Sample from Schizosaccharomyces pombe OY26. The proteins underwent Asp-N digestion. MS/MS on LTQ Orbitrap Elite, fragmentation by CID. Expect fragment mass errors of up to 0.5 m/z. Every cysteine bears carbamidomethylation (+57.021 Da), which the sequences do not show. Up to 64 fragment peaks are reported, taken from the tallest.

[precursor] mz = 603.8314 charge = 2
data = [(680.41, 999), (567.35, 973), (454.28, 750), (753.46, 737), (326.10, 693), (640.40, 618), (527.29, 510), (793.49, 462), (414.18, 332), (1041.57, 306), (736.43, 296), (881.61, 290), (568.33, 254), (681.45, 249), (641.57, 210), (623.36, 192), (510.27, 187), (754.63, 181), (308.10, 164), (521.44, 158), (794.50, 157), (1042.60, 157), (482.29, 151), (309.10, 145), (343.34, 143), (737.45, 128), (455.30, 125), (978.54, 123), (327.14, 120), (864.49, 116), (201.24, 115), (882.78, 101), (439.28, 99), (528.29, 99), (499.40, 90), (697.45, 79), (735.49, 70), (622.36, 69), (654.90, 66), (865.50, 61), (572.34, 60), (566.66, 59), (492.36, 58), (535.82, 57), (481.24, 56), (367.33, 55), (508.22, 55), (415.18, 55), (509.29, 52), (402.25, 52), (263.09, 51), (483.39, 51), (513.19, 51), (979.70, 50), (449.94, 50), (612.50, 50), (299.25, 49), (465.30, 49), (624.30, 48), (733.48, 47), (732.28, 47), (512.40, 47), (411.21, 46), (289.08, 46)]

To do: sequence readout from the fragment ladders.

With a charge of 2+, the precursor at m/z 603.8314 amounts to 1205.648 Da as a neutral molecule.

From the C-terminus, the y series, with water plus one proton (19.018) as its origin:
y2 326.10: +307.08 = a gap that could be C(+57.02) + F, or C(+57.02) + M(+15.99)
y3 454.28: +128.18 = K/Q
y4 567.35: +113.07 = L/I
y5 680.41: +113.06 = L/I
y6 793.49: +113.08 = L/I
y7 864.49: +71.00 = A
y8 978.54: +114.05 = N
End of the y ladder to MH+: 228.12 = a gap that could be D + L/I, or E + V, or M + P, or N + N

Reading the b ions from the N-terminus, with a proton (1.007) as the start:
b? 343.34: +342.33 = a gap that could be R + W
b? 414.18: +70.84 = A
b? 527.29: +113.11 = L/I
b? 640.40: +113.11 = L/I
b? 753.46: +113.06 = L/I
b? 881.61: +128.15 = K/Q
b? 1041.57: +159.96 = C(+57.02)
MH+ minus water minus the last b ion: 147.07 = F

Together the steps give (228.12 Da)NALLL(K/Q)CF, with each open stretch written as its mass. Mass does not tell L from I, so L stands for either.

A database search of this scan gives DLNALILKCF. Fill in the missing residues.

228.12: DL, 228.111 by calculation
The peptide's calculated mass is 1205.648 Da.

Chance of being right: 0.99
Peak assignments: y5 (680.41), y4 (567.35), y3 (454.28), b7 (753.46), y2 (326.10), b6 (640.40), b5 (527.29), y6 (793.49), b4 (414.18), b9 (1041.57), b7-NH3 (736.43), b8 (881.61), y4 isotope (568.33), y5 isotope (681.45), b6 isotope (641.57), b6-NH3 (623.36), b5-NH3 (510.27), b7 isotope (754.63), y2-H2O (308.10), b9++ (521.44), y6 isotope (794.50), b9 isotope (1042.60), b3 (343.34), b7-NH3 isotope (737.45), y3 isotope (455.30), y8 (978.54), y7 (864.49), a2 (201.24), b8 isotope (882.78), b5 isotope (528.29), b7-H2O (735.49), b6-H2O (622.36), y7 isotope (865.50), b4 isotope (415.18), y8 isotope (979.70), a6 (612.50), b6-NH3 isotope (624.30)